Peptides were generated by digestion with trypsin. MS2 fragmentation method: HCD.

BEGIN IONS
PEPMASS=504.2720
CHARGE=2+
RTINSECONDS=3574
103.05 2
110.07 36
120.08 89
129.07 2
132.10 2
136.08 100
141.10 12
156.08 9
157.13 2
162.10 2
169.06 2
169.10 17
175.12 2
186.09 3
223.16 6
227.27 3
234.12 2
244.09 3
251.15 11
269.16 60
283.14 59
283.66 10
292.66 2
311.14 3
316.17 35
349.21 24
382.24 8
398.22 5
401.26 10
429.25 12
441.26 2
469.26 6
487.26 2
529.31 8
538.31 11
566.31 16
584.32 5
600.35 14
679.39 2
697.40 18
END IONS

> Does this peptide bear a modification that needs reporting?
No modification to report.

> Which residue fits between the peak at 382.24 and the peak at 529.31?
It works out to 147.07, which fits phenylalanine (F) (residue mass 147.07).

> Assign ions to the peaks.
y1+ at 132.10, y2+ at 269.16, y3+ at 382.24, y4+ at 529.31, y5+ at 600.35, y6+ at 697.40, y6++ at 349.21, b2+ at 311.14, y2-H2O+ at 251.15, a2+ at 283.14, internal PA-CO at 141.10, internal PA at 169.10, internal PAF at 316.17, internal FIH at 398.22, internal PAFI at 429.25, internal AFIH at 469.26, internal PAFIH at 566.31, imm H at 110.07, imm F at 120.08, imm Y at 136.08

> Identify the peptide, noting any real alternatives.
FYPAFIHI [confident]

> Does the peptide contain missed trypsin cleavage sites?
None present.

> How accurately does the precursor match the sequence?
The calculated m/z comes out at 504.2711, for an error of +1.8 ppm.

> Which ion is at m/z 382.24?
For m/z 382.24, the assignment is y3+: the last 3 residues (IHI), charge 1+.

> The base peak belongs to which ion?
What appears at m/z 136.08 is imm Y, namely the immonium ion of tyrosine.